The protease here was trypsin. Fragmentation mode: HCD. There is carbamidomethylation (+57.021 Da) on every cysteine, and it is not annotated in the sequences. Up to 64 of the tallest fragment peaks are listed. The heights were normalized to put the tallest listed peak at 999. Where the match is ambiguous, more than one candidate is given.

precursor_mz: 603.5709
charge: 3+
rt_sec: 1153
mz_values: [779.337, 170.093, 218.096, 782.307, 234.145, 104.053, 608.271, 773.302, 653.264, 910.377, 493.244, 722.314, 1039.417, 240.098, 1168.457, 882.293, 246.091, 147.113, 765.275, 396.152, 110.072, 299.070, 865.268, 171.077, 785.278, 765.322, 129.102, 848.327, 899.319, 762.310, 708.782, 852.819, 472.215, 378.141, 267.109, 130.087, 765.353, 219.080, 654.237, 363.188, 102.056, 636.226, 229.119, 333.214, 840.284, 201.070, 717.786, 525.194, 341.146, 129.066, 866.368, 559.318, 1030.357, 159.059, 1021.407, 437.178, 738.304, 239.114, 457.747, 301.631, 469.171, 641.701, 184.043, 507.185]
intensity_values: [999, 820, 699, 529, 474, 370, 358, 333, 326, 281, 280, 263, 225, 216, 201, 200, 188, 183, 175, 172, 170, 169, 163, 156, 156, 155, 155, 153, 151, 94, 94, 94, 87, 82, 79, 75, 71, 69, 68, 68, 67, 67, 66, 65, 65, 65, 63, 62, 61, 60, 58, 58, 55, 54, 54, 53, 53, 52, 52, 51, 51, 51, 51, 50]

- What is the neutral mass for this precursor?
  Computed: 1807.691 Da. Method: (m/z − 1.00728) × 3.

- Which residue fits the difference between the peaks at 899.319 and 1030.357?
  The residue matching the gap of 131.038 is methionine (M), residue mass 131.040.

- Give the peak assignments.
  147.113 y1; 234.145 y2; 333.214 y3; 493.244 y4; 608.271 y5; 722.314 y6; 779.337 y7; 910.377 y8; 1039.417 y9; 1168.457 y10; 653.264 y11 2+; 717.786 y12 2+; 782.307 y13 2+; 246.091 b2; 899.319 b7; 1030.357 b8; 129.102 y1-H2O; 130.087 y1-NH3; 762.310 y7-NH3; 1021.407 y9-H2O; 708.782 y12-H2O 2+; 773.302 y13-H2O 2+; 882.293 b7-NH3; 218.096 a2; 239.114 EH-CO internal; 267.109 EH internal; 378.141 EEH-H2O internal; 396.152 EEH internal; 525.194 EEHE internal; 102.056 imm(E); 104.053 imm(M); 110.072 imm(H)

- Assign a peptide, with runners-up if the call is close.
  NMEEHEEMGNDCVSK
Confidence: confident, 99%

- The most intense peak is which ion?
  The peak at m/z 779.337 is assigned to y7, which represents the last 7 residues (GNDCVSK), charge 1+.

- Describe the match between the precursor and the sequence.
  The calculated m/z comes out at 603.5677, for an error of +5.4 ppm.